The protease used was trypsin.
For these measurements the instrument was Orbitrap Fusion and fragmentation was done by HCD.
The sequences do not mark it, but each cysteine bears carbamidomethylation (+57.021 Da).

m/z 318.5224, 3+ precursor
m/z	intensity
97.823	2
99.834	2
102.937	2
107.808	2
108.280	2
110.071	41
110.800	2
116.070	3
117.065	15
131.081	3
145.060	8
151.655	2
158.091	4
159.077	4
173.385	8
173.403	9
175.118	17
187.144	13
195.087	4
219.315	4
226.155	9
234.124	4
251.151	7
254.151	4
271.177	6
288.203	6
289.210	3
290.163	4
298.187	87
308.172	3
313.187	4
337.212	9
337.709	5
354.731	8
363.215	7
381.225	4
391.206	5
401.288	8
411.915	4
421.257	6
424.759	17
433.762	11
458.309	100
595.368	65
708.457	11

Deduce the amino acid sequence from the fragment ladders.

A neutral mass of 952.545 Da follows from the precursor at m/z 318.5224 with charge 3+.

We read the y series from the C-terminus, starting from water plus a proton (19.018):
y1 175.118: +156.100 = R
y2 288.203: +113.085 = L/I
y3 401.288: +113.085 = L/I
y4 458.309: +57.021 = G
y5 595.368: +137.059 = H
y6 708.457: +113.089 = L/I
Gap from the last y ion to MH+: 245.10 = perhaps M + N (order unknown)

That gives <gap 245.10>LHGLLR; these steps do not settle the rest. Any L could be I.

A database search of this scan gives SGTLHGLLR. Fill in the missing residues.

Gap 245.10 -> SGT (245.101)
The peptide's calculated mass is 952.545 Da.

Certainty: 0.99
Matched peaks: imm H = 110.071, a2 = 117.065, int GT-CO = 131.081, b2 = 145.060, y1-NH3 = 158.091, int GT = 159.077, y1 = 175.118, int HG = 195.087, int LH = 251.151, y2-NH3 = 271.177, y2 = 288.203, y5++ = 298.187, int LHG = 308.172, y6++ = 354.731, b8-H2O++ = 381.225, y3 = 401.288, int LHGL = 421.257, y8-H2O++ = 424.759, y8++ = 433.762, y4 = 458.309, y5 = 595.368, y6 = 708.457